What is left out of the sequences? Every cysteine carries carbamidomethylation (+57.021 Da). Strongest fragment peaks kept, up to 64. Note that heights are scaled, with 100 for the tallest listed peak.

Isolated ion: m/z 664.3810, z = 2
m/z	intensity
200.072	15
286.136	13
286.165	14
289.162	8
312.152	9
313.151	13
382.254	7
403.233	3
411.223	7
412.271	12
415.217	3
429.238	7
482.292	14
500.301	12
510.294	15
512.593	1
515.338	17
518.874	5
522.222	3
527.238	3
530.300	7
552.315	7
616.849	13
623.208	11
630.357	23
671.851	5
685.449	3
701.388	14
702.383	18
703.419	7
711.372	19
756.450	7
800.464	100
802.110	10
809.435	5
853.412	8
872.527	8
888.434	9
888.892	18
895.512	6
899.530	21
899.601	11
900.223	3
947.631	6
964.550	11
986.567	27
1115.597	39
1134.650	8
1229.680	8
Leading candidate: VLESVVADLLNR
ID confidence: 99%
Alternatives: n/a
Elemental formula: C58H102N16O19
Precursor mass error: -2.5 ppm
Backbone bonds with an ion: 8 of 11
Measured neutral mass: 1326.747 Da
Matched peaks:
m/z 289.162: y2
m/z 411.223: b4-H2O
m/z 415.217: int(ESVV)
m/z 429.238: b4
m/z 510.294: b5-H2O
m/z 515.338: y4
m/z 630.357: y5
m/z 701.388: y6
m/z 800.464: y7
m/z 899.530: y8
m/z 986.567: y9
m/z 1115.597: y10

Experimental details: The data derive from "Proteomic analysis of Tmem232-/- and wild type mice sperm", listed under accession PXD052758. The sample material stems from Mus musculus. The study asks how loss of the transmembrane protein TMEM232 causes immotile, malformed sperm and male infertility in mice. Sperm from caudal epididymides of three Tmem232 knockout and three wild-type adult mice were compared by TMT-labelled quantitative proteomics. Sample details: material: sperm from caudal epididymis; time: 8 weeks old; multiplexed genotypes: Tmem232 knockout and wild type. Protease used: trypsin. Instrument = timsTOF Pro. The peak lists were processed by MaxQuant, which moves fragments of known charge to their 1+ m/z.